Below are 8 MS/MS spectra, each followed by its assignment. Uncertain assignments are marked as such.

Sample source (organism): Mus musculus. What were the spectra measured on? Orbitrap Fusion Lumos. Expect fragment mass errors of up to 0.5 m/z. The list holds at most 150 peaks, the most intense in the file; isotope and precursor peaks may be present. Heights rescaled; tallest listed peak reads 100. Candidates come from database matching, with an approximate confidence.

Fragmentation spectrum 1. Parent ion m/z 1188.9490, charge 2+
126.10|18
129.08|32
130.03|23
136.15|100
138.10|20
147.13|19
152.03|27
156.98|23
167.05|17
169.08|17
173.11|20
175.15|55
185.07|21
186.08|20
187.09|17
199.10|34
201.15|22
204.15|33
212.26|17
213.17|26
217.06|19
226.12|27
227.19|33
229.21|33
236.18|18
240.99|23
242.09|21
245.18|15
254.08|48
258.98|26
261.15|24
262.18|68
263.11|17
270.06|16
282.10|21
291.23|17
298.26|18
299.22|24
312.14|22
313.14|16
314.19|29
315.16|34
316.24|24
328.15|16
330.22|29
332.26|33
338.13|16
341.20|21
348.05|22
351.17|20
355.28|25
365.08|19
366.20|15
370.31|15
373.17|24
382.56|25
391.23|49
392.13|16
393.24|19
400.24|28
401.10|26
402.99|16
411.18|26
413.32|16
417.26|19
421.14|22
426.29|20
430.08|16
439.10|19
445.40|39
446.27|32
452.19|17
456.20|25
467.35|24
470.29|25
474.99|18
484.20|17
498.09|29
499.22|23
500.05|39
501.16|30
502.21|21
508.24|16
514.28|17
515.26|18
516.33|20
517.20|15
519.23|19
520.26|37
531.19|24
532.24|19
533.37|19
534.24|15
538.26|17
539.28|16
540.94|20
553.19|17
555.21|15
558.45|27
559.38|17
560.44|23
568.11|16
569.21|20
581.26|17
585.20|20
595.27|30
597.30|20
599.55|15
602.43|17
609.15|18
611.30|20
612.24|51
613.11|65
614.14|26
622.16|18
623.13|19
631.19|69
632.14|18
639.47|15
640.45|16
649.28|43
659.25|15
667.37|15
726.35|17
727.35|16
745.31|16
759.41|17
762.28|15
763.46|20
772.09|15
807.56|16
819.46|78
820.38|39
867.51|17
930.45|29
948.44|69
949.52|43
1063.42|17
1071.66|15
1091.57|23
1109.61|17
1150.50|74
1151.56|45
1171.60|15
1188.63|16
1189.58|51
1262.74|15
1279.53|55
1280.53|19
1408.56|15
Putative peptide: [Acetyl]-MLDPSSS[Phospho]EEESDEGLEEESR [35%] / [Acetyl]-MLDPS[Phospho]SSEEESDEGLEEESR [35%] / [Acetyl]-MLDPSS[Phospho]SEEESDEGLEEESR [30%]
Source protein: Calcium-dependent secretion activator 2 (Cadps2, Q8BYR5)
Species: Mus musculus
Assignments under the best match: y1 = 175.15 | y2-NH3 = 245.18 | y2 = 262.18 | y3-H2O = 373.17 | y3 = 391.23 | y3 isotope = 392.13 | b4 = 499.22 | y4 = 520.26 | y11 2+ = 640.45 | y5 = 649.28 | y6-NH3 = 745.31 | y7 = 819.46 | y7 isotope = 820.38 | y8-H2O = 930.45 | y8 = 948.44 | y8 isotope = 949.52 | y9 = 1063.42 | y10 = 1150.50 | y10 isotope = 1151.56 | y11 = 1279.53 | y11 isotope = 1280.53 | y12 = 1408.56

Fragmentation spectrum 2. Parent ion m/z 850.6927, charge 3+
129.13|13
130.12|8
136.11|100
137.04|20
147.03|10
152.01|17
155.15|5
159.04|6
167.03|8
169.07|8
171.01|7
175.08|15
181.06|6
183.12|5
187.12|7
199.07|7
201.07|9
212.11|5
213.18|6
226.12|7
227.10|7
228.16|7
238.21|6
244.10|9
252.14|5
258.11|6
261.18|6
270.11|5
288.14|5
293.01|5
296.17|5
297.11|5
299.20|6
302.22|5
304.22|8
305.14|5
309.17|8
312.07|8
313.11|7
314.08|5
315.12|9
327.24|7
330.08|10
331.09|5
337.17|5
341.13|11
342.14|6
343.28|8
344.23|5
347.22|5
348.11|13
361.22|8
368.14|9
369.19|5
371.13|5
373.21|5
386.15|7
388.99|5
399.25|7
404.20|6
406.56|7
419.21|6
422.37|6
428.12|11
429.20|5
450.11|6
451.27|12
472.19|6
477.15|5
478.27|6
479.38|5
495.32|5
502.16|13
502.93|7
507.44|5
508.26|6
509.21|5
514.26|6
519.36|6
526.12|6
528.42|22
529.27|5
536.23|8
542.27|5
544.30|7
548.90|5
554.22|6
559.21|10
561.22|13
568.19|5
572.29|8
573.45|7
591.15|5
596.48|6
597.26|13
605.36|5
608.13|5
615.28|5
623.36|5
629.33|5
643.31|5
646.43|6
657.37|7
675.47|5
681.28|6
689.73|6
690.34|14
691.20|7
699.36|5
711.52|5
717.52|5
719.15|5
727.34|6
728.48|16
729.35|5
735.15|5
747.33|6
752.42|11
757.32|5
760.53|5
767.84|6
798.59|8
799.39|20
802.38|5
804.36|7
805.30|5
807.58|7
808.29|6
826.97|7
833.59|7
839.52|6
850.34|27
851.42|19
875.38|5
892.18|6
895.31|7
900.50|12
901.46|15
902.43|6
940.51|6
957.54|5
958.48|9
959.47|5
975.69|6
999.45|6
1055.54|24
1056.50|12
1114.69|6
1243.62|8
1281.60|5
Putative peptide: no reliable match

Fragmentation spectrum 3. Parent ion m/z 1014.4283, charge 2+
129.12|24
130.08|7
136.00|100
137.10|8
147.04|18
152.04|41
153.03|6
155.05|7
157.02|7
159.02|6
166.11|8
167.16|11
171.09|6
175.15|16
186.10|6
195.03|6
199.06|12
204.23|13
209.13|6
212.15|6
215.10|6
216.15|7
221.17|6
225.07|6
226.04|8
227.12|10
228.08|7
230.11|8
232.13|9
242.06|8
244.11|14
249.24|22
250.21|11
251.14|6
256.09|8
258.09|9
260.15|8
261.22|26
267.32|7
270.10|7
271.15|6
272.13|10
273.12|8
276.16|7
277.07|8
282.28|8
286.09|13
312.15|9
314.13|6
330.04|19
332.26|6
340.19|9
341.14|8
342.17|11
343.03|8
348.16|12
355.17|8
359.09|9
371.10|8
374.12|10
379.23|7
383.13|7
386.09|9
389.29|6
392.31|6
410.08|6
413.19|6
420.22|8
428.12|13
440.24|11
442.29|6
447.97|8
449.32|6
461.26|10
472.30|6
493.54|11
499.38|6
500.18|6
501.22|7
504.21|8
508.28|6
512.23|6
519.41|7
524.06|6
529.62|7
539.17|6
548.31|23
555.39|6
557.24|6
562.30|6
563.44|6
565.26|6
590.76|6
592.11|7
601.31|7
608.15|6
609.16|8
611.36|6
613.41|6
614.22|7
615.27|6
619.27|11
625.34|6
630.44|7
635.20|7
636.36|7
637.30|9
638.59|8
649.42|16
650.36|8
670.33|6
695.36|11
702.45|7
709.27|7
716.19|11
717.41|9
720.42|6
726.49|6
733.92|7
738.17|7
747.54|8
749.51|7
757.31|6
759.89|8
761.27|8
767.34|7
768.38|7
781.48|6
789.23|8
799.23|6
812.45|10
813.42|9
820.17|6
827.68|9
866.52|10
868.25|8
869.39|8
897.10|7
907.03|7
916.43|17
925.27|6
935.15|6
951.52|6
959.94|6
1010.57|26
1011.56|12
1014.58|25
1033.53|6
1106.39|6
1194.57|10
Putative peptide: YLQDDTS[Phospho]DPTYTSSLGGK [75%] / YLQDDT[Phospho]SDPTYTSSLGGK [20%]
Source protein: Ephrin type-B receptor 1 (Ephb1, Q8CBF3)
Species: Mus musculus
Assignments under the best match: y1-H2O = 129.12 | y1 = 147.04 | y2 = 204.23 | a2 = 249.24 | y3 = 261.22 | y5 = 461.26 | y6 = 548.31 | y7 = 649.42 | y7 isotope = 650.36 | y8 = 812.45 | y10 = 1010.57 | y10 isotope = 1011.56 | y12-H3PO4 = 1194.57

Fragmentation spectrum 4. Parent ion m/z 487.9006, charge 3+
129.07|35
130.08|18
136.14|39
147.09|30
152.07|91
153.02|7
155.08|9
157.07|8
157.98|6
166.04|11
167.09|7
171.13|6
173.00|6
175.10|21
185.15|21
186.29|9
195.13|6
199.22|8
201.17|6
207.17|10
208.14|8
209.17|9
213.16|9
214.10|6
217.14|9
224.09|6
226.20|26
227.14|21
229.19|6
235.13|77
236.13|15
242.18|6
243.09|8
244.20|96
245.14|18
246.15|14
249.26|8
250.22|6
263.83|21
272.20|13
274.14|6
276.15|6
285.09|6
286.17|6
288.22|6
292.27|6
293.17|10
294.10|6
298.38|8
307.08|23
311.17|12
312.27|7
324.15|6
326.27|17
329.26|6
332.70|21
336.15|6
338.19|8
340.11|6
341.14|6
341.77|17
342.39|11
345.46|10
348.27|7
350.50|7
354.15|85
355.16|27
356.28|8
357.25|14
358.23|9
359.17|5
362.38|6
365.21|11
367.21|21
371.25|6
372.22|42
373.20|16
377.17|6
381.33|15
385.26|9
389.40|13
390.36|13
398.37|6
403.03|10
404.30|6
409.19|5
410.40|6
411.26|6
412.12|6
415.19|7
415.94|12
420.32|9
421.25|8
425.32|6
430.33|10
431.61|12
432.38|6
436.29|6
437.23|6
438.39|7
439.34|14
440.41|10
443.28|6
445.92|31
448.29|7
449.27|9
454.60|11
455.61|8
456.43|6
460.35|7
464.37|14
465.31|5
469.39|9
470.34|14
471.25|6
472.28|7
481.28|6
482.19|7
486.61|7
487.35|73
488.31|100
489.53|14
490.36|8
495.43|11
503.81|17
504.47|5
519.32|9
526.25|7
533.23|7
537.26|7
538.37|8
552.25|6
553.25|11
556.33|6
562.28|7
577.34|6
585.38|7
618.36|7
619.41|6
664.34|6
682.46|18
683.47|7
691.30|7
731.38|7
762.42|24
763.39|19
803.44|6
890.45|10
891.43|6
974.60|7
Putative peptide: HPHPGS[Phospho]SPEVLPK [50%] / HPHPGSS[Phospho]PEVLPK [45%]
Source protein: Coiled-coil domain-containing protein 85A (Ccdc85a, Q5SP85)
Species: Mus musculus
Assignments under the best match: y1-H2O = 129.07 | y1 = 147.09 | a2 = 207.17 | b2-H2O = 217.14 | b2 = 235.13 | y2 = 244.20 | b5 2+ = 263.83 | y5 2+ or b8 3+ = 293.17 | b6-H3PO4 2+ = 298.38 | y6 2+ or b7-H3PO4 2+ = 341.77 | b3-H2O = 354.15 | b3-H2O isotope = 355.16 | y3 = 357.25 | b3 = 372.22 | y7 2+ = 385.26 | b8-H3PO4 2+ = 390.36 | b8 2+ or y4-NH3 = 439.34 | y9-H3PO4 2+ = 448.29 | b9 2+ = 503.81 | b10-H3PO4 2+ = 504.47 | b5 = 526.25 | b10 2+ = 553.25 | y5 = 585.38 | y6 = 682.46 | y6 isotope = 683.47

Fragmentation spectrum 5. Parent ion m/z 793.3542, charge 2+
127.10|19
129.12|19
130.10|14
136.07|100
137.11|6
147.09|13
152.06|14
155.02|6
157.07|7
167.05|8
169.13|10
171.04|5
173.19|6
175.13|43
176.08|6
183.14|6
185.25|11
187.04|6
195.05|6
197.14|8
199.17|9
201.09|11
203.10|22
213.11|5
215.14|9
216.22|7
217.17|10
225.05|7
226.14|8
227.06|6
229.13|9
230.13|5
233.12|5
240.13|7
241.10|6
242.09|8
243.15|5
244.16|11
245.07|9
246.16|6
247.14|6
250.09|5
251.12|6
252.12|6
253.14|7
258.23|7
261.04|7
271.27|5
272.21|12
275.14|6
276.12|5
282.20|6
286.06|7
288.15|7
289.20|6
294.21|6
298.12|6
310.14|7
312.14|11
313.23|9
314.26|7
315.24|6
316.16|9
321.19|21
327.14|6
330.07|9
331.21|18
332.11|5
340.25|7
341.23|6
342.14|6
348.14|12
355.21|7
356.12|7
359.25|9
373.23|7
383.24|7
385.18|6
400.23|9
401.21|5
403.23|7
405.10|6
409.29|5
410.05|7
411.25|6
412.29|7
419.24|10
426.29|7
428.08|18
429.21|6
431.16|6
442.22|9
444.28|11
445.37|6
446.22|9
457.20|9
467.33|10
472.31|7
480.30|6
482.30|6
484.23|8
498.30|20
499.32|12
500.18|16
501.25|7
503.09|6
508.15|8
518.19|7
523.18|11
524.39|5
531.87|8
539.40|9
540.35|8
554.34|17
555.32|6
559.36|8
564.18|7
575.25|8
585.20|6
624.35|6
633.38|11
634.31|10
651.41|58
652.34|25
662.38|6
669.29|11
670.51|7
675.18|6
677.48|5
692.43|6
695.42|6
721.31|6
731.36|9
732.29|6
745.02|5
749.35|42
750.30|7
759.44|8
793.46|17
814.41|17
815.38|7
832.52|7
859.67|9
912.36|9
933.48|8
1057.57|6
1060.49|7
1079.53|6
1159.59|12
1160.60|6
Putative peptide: AMLDSGVYPPGS[Phospho]PSK [95%]
Precursor mass error: +2.7 ppm
Bonds covered: 10 of 14
Source protein: SNARE-associated protein Snapin (Snapin, Q9Z266)
Species: Mus musculus
Assignments: y1-H2O = 129.12 | immonium Y = 136.07 | y1 = 147.09 | a2 = 175.13 | b2 = 203.10 | y2-NH3 = 217.17 | a3 = 288.15 | b3-H2O = 298.12 | b3 = 316.16 | y3 = 331.21 | y4-H3PO4 = 400.23 | a4 = 403.23 | b4 = 431.16 | y4 = 498.30 | b5-H2O = 500.18 | b5-H2O isotope = 501.25 | b5 = 518.19 | y6-H3PO4 = 554.34 | b6 = 575.25 | y7-H3PO4 = 651.41 | y7-H2O = 731.36 | y7 = 749.35 | y7 isotope = 750.30 | y8-H3PO4 = 814.41 | y8-H3PO4 isotope = 815.38 | y8 = 912.36 | y11-H3PO4 = 1057.57

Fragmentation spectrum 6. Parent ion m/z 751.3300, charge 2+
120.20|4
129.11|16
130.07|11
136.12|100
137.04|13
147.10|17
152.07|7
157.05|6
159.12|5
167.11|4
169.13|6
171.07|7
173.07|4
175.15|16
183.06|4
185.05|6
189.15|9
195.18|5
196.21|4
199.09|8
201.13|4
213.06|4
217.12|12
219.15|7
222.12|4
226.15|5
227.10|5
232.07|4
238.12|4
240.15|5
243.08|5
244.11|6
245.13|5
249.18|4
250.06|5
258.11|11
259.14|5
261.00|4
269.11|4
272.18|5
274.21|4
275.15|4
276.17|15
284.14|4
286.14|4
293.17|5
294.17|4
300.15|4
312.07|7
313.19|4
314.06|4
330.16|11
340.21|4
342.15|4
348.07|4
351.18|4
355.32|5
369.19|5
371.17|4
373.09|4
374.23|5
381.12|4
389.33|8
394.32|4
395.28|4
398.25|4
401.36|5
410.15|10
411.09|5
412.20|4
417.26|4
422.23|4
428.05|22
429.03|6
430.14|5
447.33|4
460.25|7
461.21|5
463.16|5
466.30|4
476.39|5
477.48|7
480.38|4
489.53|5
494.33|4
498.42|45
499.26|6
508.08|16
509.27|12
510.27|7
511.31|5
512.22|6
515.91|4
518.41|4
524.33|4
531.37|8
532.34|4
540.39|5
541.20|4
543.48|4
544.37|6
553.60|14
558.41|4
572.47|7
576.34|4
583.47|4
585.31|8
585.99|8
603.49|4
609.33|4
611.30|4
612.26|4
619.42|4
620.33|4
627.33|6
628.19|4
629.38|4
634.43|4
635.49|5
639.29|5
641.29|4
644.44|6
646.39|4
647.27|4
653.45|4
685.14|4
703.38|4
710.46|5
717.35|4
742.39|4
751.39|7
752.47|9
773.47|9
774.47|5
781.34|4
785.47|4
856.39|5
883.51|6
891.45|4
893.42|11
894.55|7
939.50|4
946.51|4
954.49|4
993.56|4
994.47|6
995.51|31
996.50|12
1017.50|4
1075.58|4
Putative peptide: DTTS[Phospho]PM[Oxidation]ELAALEK [90%] / DTT[Phospho]SPM[Oxidation]ELAALEK [5%]
Precursor mass error: +2.4 ppm
Bonds covered: 8 of 12
Source protein: Phosphofurin acidic cluster sorting protein 1 (Pacs1, Q8K212)
Species: Mus musculus
Assignments under the best match: y1-H2O = 129.11 | y1 = 147.10 | a2 = 189.15 | b2-H2O = 199.09 | b2 = 217.12 | y2-H2O = 258.11 | y2 = 276.17 | b3-H2O = 300.15 | y3 = 389.33 | y4 = 460.25 | y5 = 531.37 | y5 isotope = 532.34 | y6 = 644.44 | y7 = 773.47 | y7 isotope = 774.47

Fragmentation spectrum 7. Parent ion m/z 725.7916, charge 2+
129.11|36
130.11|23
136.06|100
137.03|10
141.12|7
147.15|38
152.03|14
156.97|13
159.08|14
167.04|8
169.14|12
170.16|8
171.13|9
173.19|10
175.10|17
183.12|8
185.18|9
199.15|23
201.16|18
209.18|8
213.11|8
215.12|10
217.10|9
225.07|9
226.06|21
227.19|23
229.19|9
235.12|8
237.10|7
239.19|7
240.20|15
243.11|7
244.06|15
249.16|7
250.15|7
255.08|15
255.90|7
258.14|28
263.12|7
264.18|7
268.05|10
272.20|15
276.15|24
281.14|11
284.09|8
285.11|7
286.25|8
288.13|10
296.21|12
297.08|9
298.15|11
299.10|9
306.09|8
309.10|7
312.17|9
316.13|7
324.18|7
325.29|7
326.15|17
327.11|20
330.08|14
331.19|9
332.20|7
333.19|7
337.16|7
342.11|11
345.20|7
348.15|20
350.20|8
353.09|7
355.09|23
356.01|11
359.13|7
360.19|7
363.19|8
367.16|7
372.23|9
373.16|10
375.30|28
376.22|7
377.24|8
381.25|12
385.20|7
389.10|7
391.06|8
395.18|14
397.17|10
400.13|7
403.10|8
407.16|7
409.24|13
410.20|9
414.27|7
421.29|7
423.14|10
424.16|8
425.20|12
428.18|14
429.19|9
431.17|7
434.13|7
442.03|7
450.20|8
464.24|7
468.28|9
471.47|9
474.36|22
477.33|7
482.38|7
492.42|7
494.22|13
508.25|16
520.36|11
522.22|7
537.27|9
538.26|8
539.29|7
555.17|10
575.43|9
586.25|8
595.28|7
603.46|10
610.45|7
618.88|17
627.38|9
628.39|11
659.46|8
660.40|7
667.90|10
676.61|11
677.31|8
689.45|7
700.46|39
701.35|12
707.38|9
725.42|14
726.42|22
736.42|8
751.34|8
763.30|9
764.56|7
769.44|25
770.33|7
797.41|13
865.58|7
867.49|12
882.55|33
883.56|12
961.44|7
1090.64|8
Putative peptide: SS[Phospho]SELS[Phospho]PEVVEK [50%] / SSS[Phospho]ELS[Phospho]PEVVEK [30%] / S[Phospho]SSELS[Phospho]PEVVEK [15%]
Source protein: Serine/arginine repetitive matrix protein 2 (Srrm2, Q8BTI8)
Species: Mus musculus
Assignments under the best match: y1-H2O = 129.11 | y1 = 147.15 | a2 = 227.19 | b2-H2O = 237.10 | b3-H3PO4 = 244.06 | b2 = 255.08 | y2 = 276.15 | b3-H2O = 324.18 | b3 = 342.11 | b4-H3PO4 = 373.16 | y3 = 375.30 | y3 isotope = 376.22 | y4 = 474.36 | y5 = 603.46 | y6 = 700.46 | y6 isotope = 701.35 | b6 = 751.34 | y7-H3PO4 = 769.44 | y7-H3PO4 isotope = 770.33 | y7 = 867.49 | y8-H3PO4 = 882.55 | y8-H3PO4 isotope = 883.56

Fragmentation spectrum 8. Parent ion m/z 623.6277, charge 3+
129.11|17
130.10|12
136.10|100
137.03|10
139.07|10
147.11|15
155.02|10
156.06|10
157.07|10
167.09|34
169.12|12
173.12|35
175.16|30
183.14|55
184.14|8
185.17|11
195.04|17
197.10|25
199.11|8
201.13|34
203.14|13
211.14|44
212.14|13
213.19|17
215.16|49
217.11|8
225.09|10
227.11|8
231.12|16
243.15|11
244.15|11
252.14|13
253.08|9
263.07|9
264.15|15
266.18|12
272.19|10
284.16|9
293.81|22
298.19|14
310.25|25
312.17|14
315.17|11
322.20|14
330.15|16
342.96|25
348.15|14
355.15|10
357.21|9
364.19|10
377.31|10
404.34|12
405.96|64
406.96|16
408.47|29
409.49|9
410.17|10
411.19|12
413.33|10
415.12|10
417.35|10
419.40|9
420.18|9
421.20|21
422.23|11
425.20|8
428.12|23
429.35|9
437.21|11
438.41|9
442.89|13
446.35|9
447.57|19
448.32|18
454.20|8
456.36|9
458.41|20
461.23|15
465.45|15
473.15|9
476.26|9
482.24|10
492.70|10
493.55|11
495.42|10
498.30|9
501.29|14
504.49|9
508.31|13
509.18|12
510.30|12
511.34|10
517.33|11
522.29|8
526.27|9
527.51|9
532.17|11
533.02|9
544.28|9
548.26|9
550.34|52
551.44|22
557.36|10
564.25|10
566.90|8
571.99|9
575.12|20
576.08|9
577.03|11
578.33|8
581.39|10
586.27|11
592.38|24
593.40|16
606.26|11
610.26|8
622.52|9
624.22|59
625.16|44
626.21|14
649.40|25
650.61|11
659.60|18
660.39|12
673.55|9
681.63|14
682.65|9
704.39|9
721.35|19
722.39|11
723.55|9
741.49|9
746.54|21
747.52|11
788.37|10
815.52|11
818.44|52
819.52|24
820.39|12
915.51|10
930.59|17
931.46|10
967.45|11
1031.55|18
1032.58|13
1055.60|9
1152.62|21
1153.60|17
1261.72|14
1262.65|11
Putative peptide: AEPLVTETDS[Phospho]PVEVFR [90%]
Precursor mass error: +0.4 ppm
Bonds covered: 10 of 15
Source protein: Neurensin-2 (Nrsn2, Q5HZK2)
Species: Mus musculus
Assignments: a2 = 173.12 | y1 = 175.16 | b2-H2O = 183.14 | b2 = 201.13 | y3 2+ = 211.14 | b3 = 298.19 | y2 = 322.20 | b4 = 411.19 | y3 or b8 2+ = 421.20 | b5 = 510.30 | y4 = 550.34 | y4 isotope = 551.44 | y5 = 649.40 | y6 = 746.54 | y6 isotope = 747.52 | y7-H3PO4 = 815.52 | y9-H3PO4 = 1031.55 | y9-H3PO4 isotope = 1032.58